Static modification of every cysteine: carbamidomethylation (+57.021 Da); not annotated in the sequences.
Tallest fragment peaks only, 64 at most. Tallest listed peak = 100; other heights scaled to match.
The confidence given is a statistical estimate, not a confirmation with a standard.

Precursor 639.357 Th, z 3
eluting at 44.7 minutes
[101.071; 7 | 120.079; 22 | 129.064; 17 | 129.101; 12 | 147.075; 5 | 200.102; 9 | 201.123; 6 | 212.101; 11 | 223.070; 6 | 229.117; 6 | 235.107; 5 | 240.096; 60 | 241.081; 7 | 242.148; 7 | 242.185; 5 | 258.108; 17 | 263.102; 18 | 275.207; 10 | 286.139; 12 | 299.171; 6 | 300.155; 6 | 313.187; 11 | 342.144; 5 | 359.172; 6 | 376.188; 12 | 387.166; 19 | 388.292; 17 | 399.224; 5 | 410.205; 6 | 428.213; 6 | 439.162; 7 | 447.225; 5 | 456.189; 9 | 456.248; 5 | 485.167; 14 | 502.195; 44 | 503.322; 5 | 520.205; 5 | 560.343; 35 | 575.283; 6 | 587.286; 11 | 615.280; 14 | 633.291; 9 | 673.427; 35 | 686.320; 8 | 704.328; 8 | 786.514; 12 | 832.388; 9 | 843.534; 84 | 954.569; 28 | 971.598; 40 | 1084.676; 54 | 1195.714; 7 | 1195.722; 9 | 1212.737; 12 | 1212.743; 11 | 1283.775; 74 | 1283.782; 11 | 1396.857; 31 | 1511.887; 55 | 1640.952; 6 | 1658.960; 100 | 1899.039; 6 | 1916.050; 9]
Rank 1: EQFDIAQLQGLLGDLKK (confidence 99%)
Modifications: none | Chemical formula: C86H142N22O27 | Intensity explained: 85% | Backbone bonds with an ion: 14 of 16 | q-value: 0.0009 | Protein: Cathepsin B-like cysteine proteinase (MS3_00010007, A0A922LTV6) | Position in protein: 82-98 | Measured neutral mass: 1915.049 Da | Residues whose order the peaks leave open: E1-Q2
Fragment matches: 101.071 -> Imm-Q; 120.079 -> Imm-F; 200.102 -> AQ internal; 201.123 -> DI-CO internal; 229.117 -> DI internal; 235.107 -> FD-CO internal; 240.096 -> b(2)-H2O; 241.081 -> b(2)-NH3; 242.185 -> LK internal; 258.108 -> b(2); 263.102 -> FD internal; 275.207 -> y(2); 286.139 -> LGD internal; 299.171 -> LQG internal; 300.155 -> DIA internal; 313.187 -> IAQ internal; 376.188 -> FDI internal; 387.166 -> b(3)-H2O; 388.292 -> y(3); 399.224 -> LLGD internal; 428.213 -> DIAQ internal; 447.225 -> FDIA internal; 502.195 -> b(4)-H2O; 503.322 -> y(4); 520.205 -> b(4); 560.343 -> y(5); 615.280 -> b(5)-H2O; 633.291 -> b(5); 673.427 -> y(6); 686.320 -> b(6)-H2O; 704.328 -> b(6); 786.514 -> y(7); 832.388 -> b(7); 843.534 -> y(8); 954.569 -> y(9)-NH3; 971.598 -> y(9); 1084.676 -> y(10); 1195.714 -> y(11)-NH3; 1212.737 -> y(11); 1283.775 -> y(12); 1396.857 -> y(13); 1511.887 -> y(14); 1640.952 -> y(15)-H2O; 1658.960 -> y(15); 1916.050 -> prec

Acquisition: Species of origin: Schistosoma haematobium. Experimental condition: strain: Egyptian strain. Proteins were cut into peptides with trypsin. What were the spectra measured on? TripleTOF 5600.